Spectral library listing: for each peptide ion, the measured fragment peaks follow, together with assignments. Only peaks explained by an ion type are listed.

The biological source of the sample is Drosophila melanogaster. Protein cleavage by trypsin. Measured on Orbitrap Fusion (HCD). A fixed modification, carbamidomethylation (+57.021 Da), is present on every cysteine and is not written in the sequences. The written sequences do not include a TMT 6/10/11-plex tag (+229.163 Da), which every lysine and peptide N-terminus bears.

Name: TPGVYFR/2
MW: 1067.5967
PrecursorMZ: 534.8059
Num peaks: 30
112.087 12 immonium R-NH3
120.081 62 immonium F
136.076 80 immonium Y
155.081 30 PG internal
157.108 5 y1-H2O
158.092 27 y1-NH3
175.119 93 y1
230.170 87 intact tag
254.149 47 PGV internal
263.139 6 VY internal
283.144 22 YF-CO internal
303.222 37 a1
305.160 32 y2-NH3
311.139 11 YF internal
320.160 3 GVY internal
322.187 10 y2
331.217 52 b1
417.213 24 PGVY internal
468.224 19 y3-NH3
485.250 10 y3
485.292 44 b3
556.365 39 a4
564.280 7 PGVYF internal
584.319 5 y4
584.360 74 b4
641.340 15 y5
719.429 15 a5
721.366 24 y6-NH3
738.392 100 y6
747.424 34 b5
Posterior probability: 0.99

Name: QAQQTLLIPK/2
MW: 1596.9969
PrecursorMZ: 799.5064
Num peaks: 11
230.170 100 intact tag
330.234 22 a1
358.229 23 b1
376.275 21 y1
473.328 60 y2
557.322 10 b3
586.412 11 y3
786.426 9 b5
899.519 16 b6
1012.599 36 b7
1125.678 9 b8
Posterior probability: 0.99

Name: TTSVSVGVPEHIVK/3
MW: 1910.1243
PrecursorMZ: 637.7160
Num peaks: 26
110.071 100 immonium H
223.155 16 HI-CO internal
227.102 6 PE internal
230.169 41 intact tag
251.149 7 HI internal
346.151 9 PEH-H2O internal
363.246 25 y4(2+)
364.161 18 PEH internal
376.276 48 y1
475.344 89 y2
476.295 15 y6(2+)
519.298 19 b3
588.428 67 y3
590.370 7 a4
618.365 27 b4
687.387 13 b5-H2O
705.398 53 b5
725.488 18 y4
776.473 8 a6
804.465 24 b6
854.530 6 y5
861.487 100 b7
932.562 9 a8
951.581 30 y6
960.553 35 b8
1186.651 13 b10
Posterior probability: 0.99